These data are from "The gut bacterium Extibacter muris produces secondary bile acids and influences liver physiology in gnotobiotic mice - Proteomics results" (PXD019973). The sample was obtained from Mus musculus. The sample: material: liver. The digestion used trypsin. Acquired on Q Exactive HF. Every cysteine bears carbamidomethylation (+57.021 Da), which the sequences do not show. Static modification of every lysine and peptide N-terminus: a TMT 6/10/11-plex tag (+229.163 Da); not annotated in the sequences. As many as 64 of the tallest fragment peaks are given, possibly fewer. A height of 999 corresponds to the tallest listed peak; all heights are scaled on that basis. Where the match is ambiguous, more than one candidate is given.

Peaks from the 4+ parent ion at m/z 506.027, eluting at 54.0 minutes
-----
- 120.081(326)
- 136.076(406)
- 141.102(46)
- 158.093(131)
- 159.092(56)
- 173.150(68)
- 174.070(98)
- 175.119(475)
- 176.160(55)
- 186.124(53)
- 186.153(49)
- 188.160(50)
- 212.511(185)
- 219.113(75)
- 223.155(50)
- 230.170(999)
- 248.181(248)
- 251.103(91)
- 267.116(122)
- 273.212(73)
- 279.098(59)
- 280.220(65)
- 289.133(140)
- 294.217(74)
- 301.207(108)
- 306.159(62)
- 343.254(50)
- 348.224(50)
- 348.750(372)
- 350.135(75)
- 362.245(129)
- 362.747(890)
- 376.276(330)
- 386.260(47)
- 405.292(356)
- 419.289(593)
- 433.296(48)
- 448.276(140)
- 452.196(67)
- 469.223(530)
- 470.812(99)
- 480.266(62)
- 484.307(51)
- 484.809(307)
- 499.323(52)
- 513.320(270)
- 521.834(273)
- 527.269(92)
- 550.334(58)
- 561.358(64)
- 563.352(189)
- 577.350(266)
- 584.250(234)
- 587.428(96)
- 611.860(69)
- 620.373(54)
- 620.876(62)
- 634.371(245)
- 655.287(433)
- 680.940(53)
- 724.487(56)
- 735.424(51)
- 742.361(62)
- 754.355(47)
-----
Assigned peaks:
- 175.119: y1 +R
- 306.159: y2 +M
- 469.223: y3 +Y
- 584.250: y4 +D
- 655.287: y5 +A
- 754.355: y6 +V
- 587.428: b1 +K
- 294.217: b1++
- 724.487: b2 +H
- 362.747: b2++
- 419.289: b3++ +I
- 484.809: b4++ +M
- 513.320: b5++ +G
- 577.350: b6++ +Q
- 634.371: b7++ +N
- 158.093: y1-NH3
- 289.133: y2-NH3
- 452.196: y3-NH3
- 251.103: DY-CO internal
- 279.098: DY internal
- 350.135: ADY internal
- 136.076: imm(Y)
- 230.170: whole tag
Best hit: KHIMGQNVADYMR
Assignment confidence: secure, 99%
Modifications: only the fixed ones
Calculated monoisotopic mass: 2020.0752 Da
Cleavages seen: 12 of 12
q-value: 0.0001
Protein match: Large ribosomal subunit protein uL18 (Rpl5, P47962)
Location: 197-209
Taxon: Mus musculus
Residues the ladder does not order: none